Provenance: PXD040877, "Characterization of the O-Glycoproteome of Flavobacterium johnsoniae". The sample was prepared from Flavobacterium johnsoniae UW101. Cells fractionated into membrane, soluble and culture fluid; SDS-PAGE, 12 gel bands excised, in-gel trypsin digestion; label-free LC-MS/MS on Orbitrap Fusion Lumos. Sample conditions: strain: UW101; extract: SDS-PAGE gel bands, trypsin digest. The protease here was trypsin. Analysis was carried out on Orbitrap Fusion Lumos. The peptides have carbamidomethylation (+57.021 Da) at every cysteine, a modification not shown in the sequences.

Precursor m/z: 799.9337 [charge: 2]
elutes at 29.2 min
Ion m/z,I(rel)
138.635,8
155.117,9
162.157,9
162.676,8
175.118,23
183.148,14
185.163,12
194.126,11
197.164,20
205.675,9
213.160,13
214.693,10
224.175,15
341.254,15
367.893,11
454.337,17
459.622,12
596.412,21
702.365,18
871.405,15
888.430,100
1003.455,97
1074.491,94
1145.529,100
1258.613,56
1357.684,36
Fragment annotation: 175.118 [y1+ +R], 702.365 [y5+], 888.430 [y7+ +GE], 1003.455 [y8+ +N[+0.9840]], 1074.491 [y9+ +A], 1145.529 [y10+ +A], 1258.613 [y11+ +L], 1357.684 [y12+ +V], 341.254 [b3+ +KLV], 454.337 [b4+ +L], 596.412 [b6+ +AA], 871.405 [y7-NH3+], 224.175 [b2-H2O+], 185.163 [internal LV-CO], 213.160 [internal LV]
Proposed sequence: KLVLAAN[+0.9840]GEIYNHR, confident
Explained intensity: 84% | Bonds covered: 8 of 13 | Protein's organism: Flavobacterium johnsoniae | Observed mass: 1597.853 Da | Order not shown by the fragments: K1-L2, G8-E9, I10-H13